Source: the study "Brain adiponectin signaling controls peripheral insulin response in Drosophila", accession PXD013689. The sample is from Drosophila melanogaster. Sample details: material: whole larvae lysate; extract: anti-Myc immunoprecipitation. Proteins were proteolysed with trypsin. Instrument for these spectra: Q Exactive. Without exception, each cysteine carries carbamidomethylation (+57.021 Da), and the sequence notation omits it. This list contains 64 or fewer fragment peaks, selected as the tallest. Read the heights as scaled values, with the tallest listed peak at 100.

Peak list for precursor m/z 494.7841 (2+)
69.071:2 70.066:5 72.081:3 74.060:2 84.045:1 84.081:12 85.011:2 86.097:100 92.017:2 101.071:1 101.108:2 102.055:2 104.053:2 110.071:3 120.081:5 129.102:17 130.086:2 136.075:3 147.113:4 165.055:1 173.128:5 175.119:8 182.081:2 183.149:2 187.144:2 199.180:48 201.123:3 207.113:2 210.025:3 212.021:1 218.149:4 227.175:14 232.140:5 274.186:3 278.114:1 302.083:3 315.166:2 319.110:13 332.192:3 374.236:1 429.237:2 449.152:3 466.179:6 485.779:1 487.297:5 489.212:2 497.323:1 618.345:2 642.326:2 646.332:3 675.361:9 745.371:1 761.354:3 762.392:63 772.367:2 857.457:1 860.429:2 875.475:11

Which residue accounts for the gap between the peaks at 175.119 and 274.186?
The step is 99.067; valine (V) has residue mass 99.068 and matches it.

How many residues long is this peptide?
Residues: 9.

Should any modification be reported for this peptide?
The answer is no.

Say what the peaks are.
y1 +R	175.119
y2 +V	274.186
y4 +NV	487.297
y6 +GM	675.361
y7 +S	762.392
y8 +L	875.475
b2 +IL	227.175
y7-NH3	745.371
y8-H2O	857.457
y8-H2O++	429.237
a2	199.180
precursor-H2O++	485.779
internal LS-CO	173.128
internal LS	201.123
imm. V	72.081
imm. L/I	86.097
imm. M	104.053

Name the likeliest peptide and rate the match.
ILSGMNVVR (confident)

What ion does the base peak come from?
You are looking at imm. L/I at m/z 86.097, which corresponds to the immonium ion of leucine or isoleucine.

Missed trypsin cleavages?
None were missed.

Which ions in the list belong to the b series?
b2.

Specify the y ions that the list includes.
y1, y2, y4, y6, y7 and y8.